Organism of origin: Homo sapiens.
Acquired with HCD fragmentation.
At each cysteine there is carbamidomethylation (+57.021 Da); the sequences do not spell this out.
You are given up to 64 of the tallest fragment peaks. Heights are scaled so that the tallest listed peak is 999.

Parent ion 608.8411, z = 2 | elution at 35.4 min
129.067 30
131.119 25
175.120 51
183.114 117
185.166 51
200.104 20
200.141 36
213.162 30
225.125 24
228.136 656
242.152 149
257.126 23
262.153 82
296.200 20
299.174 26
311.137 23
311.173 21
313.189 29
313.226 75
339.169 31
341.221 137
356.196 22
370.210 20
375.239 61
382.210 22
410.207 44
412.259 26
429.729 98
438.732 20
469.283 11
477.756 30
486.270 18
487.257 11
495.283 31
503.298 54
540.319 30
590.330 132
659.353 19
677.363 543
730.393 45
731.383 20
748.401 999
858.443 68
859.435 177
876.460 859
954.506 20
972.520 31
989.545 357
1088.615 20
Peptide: GAVLQASSQLSR [99%]
PTMs: none
Formula: C50H89N17O18
Calculated mass: 1215.6571 Da
Error: +8.6 ppm
Bond coverage: 10 of 11
Protein: Transcriptional repressor p66-alpha (GATAD2A, Q86YP4)
Species: Homo sapiens
Ion assignments:
748.401 y7
876.460 y8
228.136 b3
677.363 y6
989.545 y9
859.435 y8-NH3
242.152 int. LQ
341.221 b4
590.330 y5
429.729 y8-H2O++
262.153 y2
313.226 a4
858.443 y8-H2O
375.239 y3
503.298 y4
175.120 y1
185.166 int. VL-CO
730.393 y7-H2O
200.141 a3
972.520 y9-NH3
213.162 int. VL
540.319 b6
129.067 b2
313.189 int. LQA
412.259 int. AVLQ
438.732 y8++
200.104 int. QA
1088.615 y10
659.353 y6-H2O
486.270 y4-NH3
469.283 b5